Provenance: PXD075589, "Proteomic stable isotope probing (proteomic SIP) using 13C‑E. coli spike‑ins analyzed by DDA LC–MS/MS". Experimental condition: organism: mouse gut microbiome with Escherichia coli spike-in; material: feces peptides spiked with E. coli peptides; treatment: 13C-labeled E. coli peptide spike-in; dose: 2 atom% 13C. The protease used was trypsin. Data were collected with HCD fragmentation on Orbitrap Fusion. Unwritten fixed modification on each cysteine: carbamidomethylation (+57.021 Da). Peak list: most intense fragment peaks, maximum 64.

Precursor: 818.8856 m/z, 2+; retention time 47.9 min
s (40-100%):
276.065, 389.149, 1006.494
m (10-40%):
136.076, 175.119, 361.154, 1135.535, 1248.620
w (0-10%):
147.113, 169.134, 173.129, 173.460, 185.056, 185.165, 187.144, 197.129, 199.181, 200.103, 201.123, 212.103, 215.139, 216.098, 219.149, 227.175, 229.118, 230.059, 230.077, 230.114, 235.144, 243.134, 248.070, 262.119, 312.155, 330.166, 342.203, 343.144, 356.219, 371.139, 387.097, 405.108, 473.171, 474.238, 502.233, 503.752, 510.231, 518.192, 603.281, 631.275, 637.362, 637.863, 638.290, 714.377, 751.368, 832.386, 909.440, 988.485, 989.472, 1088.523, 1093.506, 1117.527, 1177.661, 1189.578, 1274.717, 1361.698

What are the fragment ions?
175.119 -> y1, 510.231 -> y4, 638.290 -> y5, 751.368 -> y6, 909.440 -> y8, 1006.494 -> y9, 503.752 -> y9++, 1135.535 -> y10, 1248.620 -> y11, 1361.698 -> y12, 276.065 -> b2, 389.149 -> b3, 502.233 -> b4, 631.275 -> b5, 988.485 -> y9-H2O, 989.472 -> y9-NH3, 1117.527 -> y10-H2O, 371.139 -> b3-H2O, 248.070 -> a2, 361.154 -> a3, 474.238 -> a4, 603.281 -> a5, 187.144 -> internal-TL-CO, 197.129 -> internal-TL-H2O, 199.181 -> internal-IL-CO, 201.123 -> internal-DI-CO, 215.139 -> internal-TL, 227.175 -> internal-IL, 229.118 -> internal-DI, 243.134 -> internal-LE, 342.203 -> internal-DIL, 356.219 -> internal-ILE, 136.076 -> imm Y

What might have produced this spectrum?
CDILEPGTLQGYDR (prob. 0.99)

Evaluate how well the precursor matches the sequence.
Calc. m/z 818.8854, error +0.2 ppm.

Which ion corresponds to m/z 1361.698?
mz=1361.698; ion=y12; description=the last 12 residues (ILEPGTLQGYDR), charge 1+